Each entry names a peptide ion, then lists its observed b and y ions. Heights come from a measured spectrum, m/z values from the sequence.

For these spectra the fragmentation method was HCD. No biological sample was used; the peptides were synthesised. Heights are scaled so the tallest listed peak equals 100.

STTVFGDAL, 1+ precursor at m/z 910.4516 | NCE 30
189.09  12 b2+
203.14  18 y2+
290.13  79 b3+
318.17  9 y3+
375.19  12 y4+
389.20  97 b4+
522.26  100 y5+
536.27  18 b5+
621.32  12 y6+
708.32  12 b7+

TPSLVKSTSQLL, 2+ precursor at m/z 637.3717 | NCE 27
132.10  28 y1+
199.11  40 b2+
245.19  72 y2+
286.14  14 b3+
373.24  7 y3+
399.22  23 b4+
460.28  7 y4+
498.29  47 b5+
515.28  67 b10++
571.82  84 b11++
586.85  37 y11++
713.42  5 b7+
776.45  35 y7+
814.47  9 b8+
875.52  37 y8+
901.50  7 b9+
988.60  12 y9+
1029.56  100 b10+
1075.64  47 y10+
1142.64  23 b11+

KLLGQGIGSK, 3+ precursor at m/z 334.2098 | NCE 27
147.11  38 y1+
202.63  3 y4++
234.14  16 y2+
242.19  10 b2+
270.68  3 b5++
291.17  100 y3+
355.27  14 b3+
404.25  13 y4+
412.29  17 b4+
461.27  37 y5+
540.35  6 b5+
597.37  19 b6+

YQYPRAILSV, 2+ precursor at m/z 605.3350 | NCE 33
118.09  15 y1+
205.12  47 y2+
292.13  63 b2+
318.20  2 y3+
390.20  5 b6++
446.74  3 b7++
455.19  4 b3+
658.42  4 y6+
708.35  3 b5+
755.48  72 y7+
779.38  12 b6+
892.47  29 b7+
918.54  100 y8+
1005.55  31 b8+
1046.60  8 y9+
1092.58  10 b9+

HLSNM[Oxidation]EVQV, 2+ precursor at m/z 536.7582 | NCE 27
118.09  10 y1+
246.14  40 y2+
251.15  4 b2+
300.13  18 b5++
338.18  1 b3+
345.21  3 y3+
364.66  68 b6++
414.19  29 b7++
452.23  6 b4+
478.22  3 b8++
599.26  19 b5+
728.30  100 b6+
827.37  97 b7+
955.43  20 b8+

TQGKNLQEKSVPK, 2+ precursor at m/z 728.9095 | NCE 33
147.11  8 y1+
230.11  20 b2+
244.17  100 y2+
287.14  5 b3+
343.23  4 y3+
415.23  2 b4+
430.27  7 y4+
514.28  1 b9++
521.80  1 y9++
529.27  3 b5+
557.80  6 b10++
558.36  4 y5+
585.85  3 y10++
607.33  6 b11++
614.36  16 y11++
642.36  5 b6+
655.86  2 b12++
678.39  2 y12++
687.40  3 y6+
770.42  4 b7+
815.46  5 y7+
899.46  5 b8+
928.55  7 y8+
1027.55  5 b9+
1042.59  13 y9+
1114.59  4 b10+
1170.68  3 y10+
1213.65  31 b11+
1227.71  13 y11+

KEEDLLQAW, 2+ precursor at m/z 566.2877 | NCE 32
205.10  100 y1+
258.14  3 b2+
276.13  60 y2+
308.15  1 b5++
364.69  4 b6++
387.19  7 b3+
404.19  3 y3+
464.24  3 b8++
502.21  14 b4+
517.28  1 y4+
615.30  56 b5+
728.38  48 b6+
856.44  34 b7+
927.48  26 b8+

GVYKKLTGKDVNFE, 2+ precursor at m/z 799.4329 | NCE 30
148.06  12 y1+
157.10  14 b2+
295.13  61 y2+
320.16  30 b3+
409.17  24 y3+
448.26  9 b4+
488.30  8 b9++
508.24  7 y4+
545.82  12 b10++
575.81  6 y10++
576.35  41 b5+
595.35  39 b11++
639.86  32 y11++
652.37  89 b12++
689.43  57 b6+
721.39  33 y12++
725.91  100 b13++
751.36  11 y6+
790.48  43 b7+
808.38  39 y7+
847.50  9 b8+
909.43  49 y8+
975.60  11 b9+
1022.52  52 y9+
1090.63  18 b10+
1150.61  69 y10+
1189.69  31 b11+
1278.71  14 y11+
1303.74  14 b12+
1441.77  6 y12+

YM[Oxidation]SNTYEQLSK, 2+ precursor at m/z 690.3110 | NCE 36
147.11  44 y1+
234.14  95 y2+
311.11  60 b2+
347.23  55 y3+
398.14  9 b3+
475.29  50 y4+
604.33  57 y5+
767.39  44 y6+
776.29  6 b6+
868.44  39 y7+
982.48  28 y8+
1069.52  100 y9+

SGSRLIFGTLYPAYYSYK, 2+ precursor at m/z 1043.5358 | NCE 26
147.11  10 y1+
310.18  29 y2+
397.21  30 y3+
560.27  31 y4+
598.33  6 b11++
614.36  4 b6+
682.37  5 b13++
723.33  16 y5+
761.43  5 b7+
763.90  13 b14++
794.37  4 y6+
888.95  4 b16++
891.42  88 y7+
919.50  5 b9+
1032.58  28 b10+
1054.49  21 y8+
1195.65  100 b11+
1325.64  9 y11+
1363.74  11 b13+
1472.71  6 y12+
1526.80  15 b14+
1689.86  5 b15+

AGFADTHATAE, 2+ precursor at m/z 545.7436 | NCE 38
129.07  29 b2+
148.06  100 y1+
219.10  41 y2+
276.13  48 b3+
320.15  3 y3+
347.17  4 b4+
350.66  2 b7++
391.18  4 y4+
408.18  2 y8++
462.20  2 b5+
510.23  10 y10++
528.24  22 y5+
563.25  2 b6+
629.29  25 y6+
700.30  18 b7+
744.32  25 y7+
771.34  10 b8+
815.35  33 y8+
872.39  8 b9+
962.42  3 y9+
1019.44  5 y10+